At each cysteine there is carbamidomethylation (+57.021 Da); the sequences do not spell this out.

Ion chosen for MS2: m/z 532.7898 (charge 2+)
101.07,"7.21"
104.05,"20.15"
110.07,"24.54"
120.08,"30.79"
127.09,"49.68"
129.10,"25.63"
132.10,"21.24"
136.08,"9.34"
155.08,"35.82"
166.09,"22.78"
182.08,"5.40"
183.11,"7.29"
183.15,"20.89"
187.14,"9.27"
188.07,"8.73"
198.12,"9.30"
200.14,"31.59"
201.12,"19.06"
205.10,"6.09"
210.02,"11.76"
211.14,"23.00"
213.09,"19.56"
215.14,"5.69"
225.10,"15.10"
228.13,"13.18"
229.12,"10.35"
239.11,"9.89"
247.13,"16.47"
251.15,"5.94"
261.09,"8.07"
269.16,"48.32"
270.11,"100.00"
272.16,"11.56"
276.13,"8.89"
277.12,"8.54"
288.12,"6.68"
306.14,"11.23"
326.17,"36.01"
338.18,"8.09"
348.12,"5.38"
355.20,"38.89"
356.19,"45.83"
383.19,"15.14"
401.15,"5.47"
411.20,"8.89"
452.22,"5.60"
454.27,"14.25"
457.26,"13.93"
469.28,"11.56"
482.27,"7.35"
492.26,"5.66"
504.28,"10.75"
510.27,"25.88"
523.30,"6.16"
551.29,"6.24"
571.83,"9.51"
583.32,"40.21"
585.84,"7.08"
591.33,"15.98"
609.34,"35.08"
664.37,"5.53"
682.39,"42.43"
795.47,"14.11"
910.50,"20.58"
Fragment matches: 132.10 (y1), 269.16 (y2), 356.19 (y3), 469.28 (y4), 583.32 (y5), 682.39 (y6), 795.47 (y7), 910.50 (y8), 504.28 (y9(2+)), 155.08 (b2), 270.11 (b3), 383.19 (b4), 251.15 (y2-H2O), 338.18 (y3-H2O), 664.37 (y6-H2O), 127.09 (a2), 355.20 (a4), 183.11 (int IS-H2O), 200.14 (int NI-CO), 201.12 (int IS), 213.09 (int PD), 225.10 (int SH), 228.13 (int NI), 229.12 (int DL), 326.17 (int PDL), 452.22 (int NISH), 110.07 (imm. H)
Top candidate: GPDLVNISHL
Certainty: almost certain, 99%
Elemental formula: C47H77N13O15 | Calculated mass: 1063.5662 Da | Precursor error: -1.1 ppm | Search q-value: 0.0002 | Protein match: 1-phosphatidylinositol 4,5-bisphosphate phosphodiesterase beta-1 (PLCB1, Q9NQ66) | Position in protein: 108-117 | Protein's organism: Homo sapiens | Measured neutral mass: 1063.565 Da
Further peaks fit a co-eluting peptide: THTAVVPLDL/2 at m/z 533.30, with 239.11 (b2), 247.13 (y2), 411.20 (b4), 457.26 (y4), 510.27 (b5), 609.34 (b6)

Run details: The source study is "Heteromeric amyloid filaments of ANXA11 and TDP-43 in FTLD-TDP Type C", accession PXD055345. Source organism: Homo sapiens. Protein cleavage by chymotrypsin. The peptide ions were fragmented by HCD; the mass spectrometer was Q Exactive Plus.